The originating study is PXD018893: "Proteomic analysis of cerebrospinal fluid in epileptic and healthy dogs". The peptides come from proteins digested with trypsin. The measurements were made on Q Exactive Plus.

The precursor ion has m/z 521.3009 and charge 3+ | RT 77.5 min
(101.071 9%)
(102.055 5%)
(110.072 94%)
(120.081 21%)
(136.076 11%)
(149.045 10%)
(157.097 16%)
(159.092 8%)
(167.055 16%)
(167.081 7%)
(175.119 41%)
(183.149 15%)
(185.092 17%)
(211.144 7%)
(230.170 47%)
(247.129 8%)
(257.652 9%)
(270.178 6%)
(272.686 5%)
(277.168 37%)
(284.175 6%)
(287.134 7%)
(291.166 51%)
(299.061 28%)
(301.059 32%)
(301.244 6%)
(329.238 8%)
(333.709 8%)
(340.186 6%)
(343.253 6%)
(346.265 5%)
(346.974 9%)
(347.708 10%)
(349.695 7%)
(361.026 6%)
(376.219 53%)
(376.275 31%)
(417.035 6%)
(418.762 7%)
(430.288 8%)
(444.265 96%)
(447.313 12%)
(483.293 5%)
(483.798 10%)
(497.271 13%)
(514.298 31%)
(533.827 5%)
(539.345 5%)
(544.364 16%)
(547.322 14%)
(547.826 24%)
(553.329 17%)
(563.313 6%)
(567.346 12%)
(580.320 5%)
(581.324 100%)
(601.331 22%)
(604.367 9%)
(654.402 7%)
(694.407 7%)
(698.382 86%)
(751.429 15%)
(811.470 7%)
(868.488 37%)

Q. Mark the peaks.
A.
175.119  y1+ +R
514.298  y4+ +PIE
257.652  y4++
601.331  y5+ +S
698.382  y6+ +P
349.695  y6++
811.470  y7+ +L
868.488  y8+ +G
329.238  b1+ +[+229.1629]-V
444.265  b2+ +N[+0.9840]
581.324  b3+ +H
291.166  b3++
694.407  b4+ +I
347.708  b4++
751.429  b5+ +G
376.219  b5++
287.134  y2-NH3+
497.271  y4-NH3+
563.313  b3-H2O+
301.244  a1+
553.329  a3+
157.097  internal PS-CO
167.081  internal PS-H2O
183.149  internal LP-CO
185.092  internal PS
211.144  internal LP
340.186  internal PIE
102.055  E immonium
110.072  H immonium
230.170  whole tag

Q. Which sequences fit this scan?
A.
#1 [+229.1629]-VN[+0.9840]HIGLPSPIER (0.99)

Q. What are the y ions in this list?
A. y1, y4, y5, y6, y7 and y8.

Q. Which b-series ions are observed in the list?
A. b1, b2, b3, b4 and b5.

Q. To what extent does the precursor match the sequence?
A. The calculated m/z equals 521.3015; accordingly, the error equals -1.2 ppm.

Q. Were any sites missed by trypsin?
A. No, none.